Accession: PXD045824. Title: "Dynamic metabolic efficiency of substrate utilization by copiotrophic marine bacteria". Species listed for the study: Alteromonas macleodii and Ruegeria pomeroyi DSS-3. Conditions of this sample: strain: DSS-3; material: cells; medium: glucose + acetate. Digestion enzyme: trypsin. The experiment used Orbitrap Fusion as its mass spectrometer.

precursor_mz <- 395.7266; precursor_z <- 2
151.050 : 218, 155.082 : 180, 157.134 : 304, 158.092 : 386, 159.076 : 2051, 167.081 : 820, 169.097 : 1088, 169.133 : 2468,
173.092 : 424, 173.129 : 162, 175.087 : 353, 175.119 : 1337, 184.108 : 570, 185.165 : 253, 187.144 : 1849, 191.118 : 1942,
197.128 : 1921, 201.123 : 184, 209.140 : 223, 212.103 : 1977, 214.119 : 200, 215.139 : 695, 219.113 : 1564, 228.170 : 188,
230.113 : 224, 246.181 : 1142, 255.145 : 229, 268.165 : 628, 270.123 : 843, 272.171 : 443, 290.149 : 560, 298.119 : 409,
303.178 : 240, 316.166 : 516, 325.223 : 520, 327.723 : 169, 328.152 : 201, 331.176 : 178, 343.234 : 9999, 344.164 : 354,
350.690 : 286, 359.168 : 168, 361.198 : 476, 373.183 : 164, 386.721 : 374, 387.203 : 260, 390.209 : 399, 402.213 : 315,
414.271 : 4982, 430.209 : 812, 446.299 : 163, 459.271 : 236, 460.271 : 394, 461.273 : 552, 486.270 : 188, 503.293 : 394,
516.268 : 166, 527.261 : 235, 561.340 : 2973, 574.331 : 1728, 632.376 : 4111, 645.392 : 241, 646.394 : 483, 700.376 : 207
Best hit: GTAFAPVK
Confidence in the match: 99%
Formula: C37H59N9O10 | Error: +0.2 ppm | Cleavages seen: 5 of 7 | Protein match: Iron-binding zinc finger CDGSH type domain-containing protein (SPO0943, Q5LUV9) | Protein's organism: Ruegeria pomeroyi | Order not shown by the fragments: G1-T2, V7-K8
Labelled peaks:
151.050 : 218 (?), 155.082 : 180 (TA-H2O internal), 157.134 : 304 (?), 158.092 : 386 (?), 159.076 : 2051 (b2), 167.081 : 820 (?), 169.097 : 1088 (AP internal), 169.133 : 2468 (PV-CO internal),
173.092 : 424 (TA internal), 173.129 : 162 (?), 175.087 : 353 (?), 175.119 : 1337 (?), 184.108 : 570 (?), 185.165 : 253 (?), 187.144 : 1849 (?), 191.118 : 1942 (AF-CO internal),
197.128 : 1921 (PV internal), 201.123 : 184 (?), 209.140 : 223 (?), 212.103 : 1977 (b3-H2O), 214.119 : 200 (?), 215.139 : 695 (?), 219.113 : 1564 (AF internal), 228.170 : 188 (y2-H2O),
230.113 : 224 (b3), 246.181 : 1142 (y2), 255.145 : 229 (?), 268.165 : 628 (APV internal), 270.123 : 843 (?), 272.171 : 443 (?), 290.149 : 560 (AFA internal), 298.119 : 409 (?),
303.178 : 240 (?), 316.166 : 516 (FAP internal), 325.223 : 520 (y3-H2O), 327.723 : 169 (?), 328.152 : 201 (?), 331.176 : 178 (?), 343.234 : 9999 (y3), 344.164 : 354 (?),
350.690 : 286 (?), 359.168 : 168 (b4-H2O), 361.198 : 476 (?), 373.183 : 164 (?), 386.721 : 374 (parent-H2O^2), 387.203 : 260 (AFAP internal), 390.209 : 399 (?), 402.213 : 315 (?),
414.271 : 4982 (y4), 430.209 : 812 (b5-H2O), 446.299 : 163 (?), 459.271 : 236 (?), 460.271 : 394 (?), 461.273 : 552 (?), 486.270 : 188 (?), 503.293 : 394 (?),
516.268 : 166 (?), 527.261 : 235 (b6-H2O), 561.340 : 2973 (y5), 574.331 : 1728 (?), 632.376 : 4111 (y6), 645.392 : 241 (?), 646.394 : 483 (?), 700.376 : 207 (?)